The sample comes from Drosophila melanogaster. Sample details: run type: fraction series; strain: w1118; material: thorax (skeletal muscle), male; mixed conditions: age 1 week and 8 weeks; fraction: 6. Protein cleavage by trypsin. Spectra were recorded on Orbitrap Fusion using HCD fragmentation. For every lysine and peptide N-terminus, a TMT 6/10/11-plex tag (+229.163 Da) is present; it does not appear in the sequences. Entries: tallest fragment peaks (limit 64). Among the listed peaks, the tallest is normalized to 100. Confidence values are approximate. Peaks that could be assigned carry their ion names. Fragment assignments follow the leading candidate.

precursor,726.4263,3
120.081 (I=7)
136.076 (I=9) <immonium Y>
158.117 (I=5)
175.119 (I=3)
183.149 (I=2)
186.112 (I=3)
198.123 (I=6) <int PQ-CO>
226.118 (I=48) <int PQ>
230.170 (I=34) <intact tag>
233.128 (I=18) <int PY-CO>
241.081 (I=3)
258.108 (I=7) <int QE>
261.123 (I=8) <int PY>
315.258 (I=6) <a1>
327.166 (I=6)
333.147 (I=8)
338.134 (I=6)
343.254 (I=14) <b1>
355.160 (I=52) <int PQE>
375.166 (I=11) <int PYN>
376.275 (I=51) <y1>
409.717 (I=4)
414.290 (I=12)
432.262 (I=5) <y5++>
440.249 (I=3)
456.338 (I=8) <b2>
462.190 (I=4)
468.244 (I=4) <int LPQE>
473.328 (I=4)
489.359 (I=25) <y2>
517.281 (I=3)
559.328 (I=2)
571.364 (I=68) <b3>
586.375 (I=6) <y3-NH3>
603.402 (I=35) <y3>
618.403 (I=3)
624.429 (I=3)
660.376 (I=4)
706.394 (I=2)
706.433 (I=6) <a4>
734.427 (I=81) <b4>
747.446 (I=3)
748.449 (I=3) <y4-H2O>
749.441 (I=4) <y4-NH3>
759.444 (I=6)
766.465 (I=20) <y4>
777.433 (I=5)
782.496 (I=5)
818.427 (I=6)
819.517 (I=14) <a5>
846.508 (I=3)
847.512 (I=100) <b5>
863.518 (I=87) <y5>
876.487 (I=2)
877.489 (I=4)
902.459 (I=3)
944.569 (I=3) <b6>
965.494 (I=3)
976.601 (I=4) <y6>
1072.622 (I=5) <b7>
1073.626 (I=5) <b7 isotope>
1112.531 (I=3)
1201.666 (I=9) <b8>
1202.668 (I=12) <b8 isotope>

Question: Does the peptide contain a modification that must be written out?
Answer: No, none.

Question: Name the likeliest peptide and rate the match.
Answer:
- LLDYLPQEIPYNLK	0.99

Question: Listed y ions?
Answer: y1, y2, y3, y4, y5 and y6.